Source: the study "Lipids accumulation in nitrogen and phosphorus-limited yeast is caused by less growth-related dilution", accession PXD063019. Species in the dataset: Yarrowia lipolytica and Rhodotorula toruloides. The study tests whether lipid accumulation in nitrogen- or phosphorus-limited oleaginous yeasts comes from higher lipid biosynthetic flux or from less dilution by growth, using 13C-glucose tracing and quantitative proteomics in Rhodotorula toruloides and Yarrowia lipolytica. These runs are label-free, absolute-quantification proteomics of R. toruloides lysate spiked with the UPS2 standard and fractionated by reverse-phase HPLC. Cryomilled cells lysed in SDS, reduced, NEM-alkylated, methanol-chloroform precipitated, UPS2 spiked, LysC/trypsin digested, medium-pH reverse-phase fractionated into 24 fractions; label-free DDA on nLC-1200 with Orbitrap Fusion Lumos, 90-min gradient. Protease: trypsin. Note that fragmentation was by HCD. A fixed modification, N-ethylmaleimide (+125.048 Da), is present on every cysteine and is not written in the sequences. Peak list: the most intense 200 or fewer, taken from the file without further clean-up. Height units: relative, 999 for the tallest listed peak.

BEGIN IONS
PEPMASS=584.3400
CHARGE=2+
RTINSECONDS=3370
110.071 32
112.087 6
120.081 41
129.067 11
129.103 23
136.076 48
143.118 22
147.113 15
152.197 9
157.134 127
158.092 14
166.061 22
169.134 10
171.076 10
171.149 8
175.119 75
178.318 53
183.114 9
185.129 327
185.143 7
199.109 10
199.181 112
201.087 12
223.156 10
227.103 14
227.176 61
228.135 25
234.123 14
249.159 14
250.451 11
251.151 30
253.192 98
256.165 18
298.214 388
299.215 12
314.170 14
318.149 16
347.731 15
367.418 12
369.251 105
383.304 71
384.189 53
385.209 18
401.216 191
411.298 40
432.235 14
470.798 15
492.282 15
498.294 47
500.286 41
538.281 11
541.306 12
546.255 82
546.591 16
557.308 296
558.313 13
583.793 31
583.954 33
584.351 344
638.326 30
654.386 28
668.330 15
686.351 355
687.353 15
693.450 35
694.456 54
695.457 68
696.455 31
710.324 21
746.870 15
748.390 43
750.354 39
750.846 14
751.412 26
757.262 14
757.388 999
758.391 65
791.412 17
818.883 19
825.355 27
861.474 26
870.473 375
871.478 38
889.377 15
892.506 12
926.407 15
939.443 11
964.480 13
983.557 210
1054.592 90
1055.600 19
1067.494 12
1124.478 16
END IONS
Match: IALIAEGVPER, strong; else IAIIAEGVPER, very weak
Mass alone cannot separate the I and L versions.
Mods: none
Formula: C52H90N14O16
Monoisotopic mass: 1166.6659 Da
Mass error: -0.4 ppm
Matched intensity: 70%
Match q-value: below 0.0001
Measured neutral mass: 1166.665 Da
Peak labels, assuming the first:
y7 757.388
b3 298.214
y8 870.473
y6 686.351
b2 185.129
y5 557.308
y9 983.557
y3 401.216
a2 157.134
internal LI-CO 199.181
internal ALIA 369.251
y10 1054.592
y1 175.119
a4 383.304
y7 iso1 758.391
internal LI 227.176
y3-NH3 384.189
y4 500.286
b4 411.298
y8 iso1 871.478
y10 iso1 1055.600
y9²⁺ 492.282
y6 iso1 687.353
internal IAE 314.170
y1-NH3 158.092
internal PE 227.103
y5 iso1 558.313
b3 iso1 299.215
internal AE 201.087
internal PE-CO 199.109
imm R-NH3 112.087